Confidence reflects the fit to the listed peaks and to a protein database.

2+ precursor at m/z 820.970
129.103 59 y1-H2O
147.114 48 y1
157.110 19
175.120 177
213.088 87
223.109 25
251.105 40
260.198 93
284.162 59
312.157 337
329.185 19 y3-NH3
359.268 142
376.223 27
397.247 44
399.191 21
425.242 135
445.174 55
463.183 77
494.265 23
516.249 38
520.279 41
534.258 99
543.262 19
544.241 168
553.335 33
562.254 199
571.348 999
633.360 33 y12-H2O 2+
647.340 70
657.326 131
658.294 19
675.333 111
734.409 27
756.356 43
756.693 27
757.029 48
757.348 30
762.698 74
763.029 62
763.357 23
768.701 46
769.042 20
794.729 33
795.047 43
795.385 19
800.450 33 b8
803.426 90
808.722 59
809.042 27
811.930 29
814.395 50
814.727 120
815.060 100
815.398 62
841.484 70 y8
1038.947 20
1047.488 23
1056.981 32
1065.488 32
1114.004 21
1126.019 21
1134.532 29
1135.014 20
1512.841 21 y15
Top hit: KTGATELVPVAEVAQK
Confidence: about even, 60%

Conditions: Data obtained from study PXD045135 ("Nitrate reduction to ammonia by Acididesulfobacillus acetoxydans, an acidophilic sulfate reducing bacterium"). The sample material stems from Acididesulfobacillus acetoxydans. For digestion, trypsin was used. Mass spectrometer: Orbitrap Exploris 480. Fragmentation method: HCD.